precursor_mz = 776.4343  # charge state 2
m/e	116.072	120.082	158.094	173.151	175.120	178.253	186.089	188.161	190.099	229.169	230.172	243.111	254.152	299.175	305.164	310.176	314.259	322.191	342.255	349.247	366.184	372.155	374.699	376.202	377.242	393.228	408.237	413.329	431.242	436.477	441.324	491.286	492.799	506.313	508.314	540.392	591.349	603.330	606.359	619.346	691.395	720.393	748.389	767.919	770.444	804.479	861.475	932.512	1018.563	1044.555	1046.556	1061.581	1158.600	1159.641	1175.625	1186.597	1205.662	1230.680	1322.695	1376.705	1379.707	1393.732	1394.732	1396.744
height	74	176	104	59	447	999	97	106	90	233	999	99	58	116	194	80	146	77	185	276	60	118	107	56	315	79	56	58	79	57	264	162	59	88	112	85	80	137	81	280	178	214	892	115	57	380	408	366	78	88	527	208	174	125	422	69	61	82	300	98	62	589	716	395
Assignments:
y1 +R 175.120
y2 +F 322.191
y3 +A 393.228
y4 +L 506.313
y6 +AN 691.395
y7 +I 804.479
y9 +QE 1061.581
y10 +N 1175.625
b1 +[TMT6plex]-F 377.242
b2 +N 491.286
b3 +Q 619.346
b4 +E 748.389
b5 +I 861.475
b6 +A 932.512
b7 +N 1046.556
b8 +L 1159.641
b9 +A 1230.680
y1-NH3 158.094
y2-NH3 305.164
y3-NH3 376.202
y5-NH3 603.330
y9-NH3 1044.555
y10-NH3 1158.600
a1 349.247
a3 591.349
a4 720.393
a7 1018.563
precursor-NH3²⁺ 767.919
internal AN 186.089
internal NQ 243.111
internal IAN 299.175
internal NQE 372.155
immonium F 120.082
intact tag 230.172
Best match: [TMT6plex]-FNQEIANLAFR (prob. 99%)
Chemical formula: C68[13C]4H111N18[15N]O19 | Monoisotopic mass: 1550.8408 Da | Precursor error: +8.5 ppm | Explained intensity: 60% | Backbone bonds with an ion: 10 of 10 | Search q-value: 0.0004 | Organism: Desulfitobacterium hafniense | Residues the ladder does not order: none

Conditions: Taxonomy: Desulfitobacterium hafniense DCB-2. Sample conditions: strain: DCB-2; material: cells; extract: OFF-Gel peptide fraction; fraction: 06. Protein digestion was performed with trypsin. The instrument in this experiment was Orbitrap Fusion Lumos; ions were fragmented by HCD.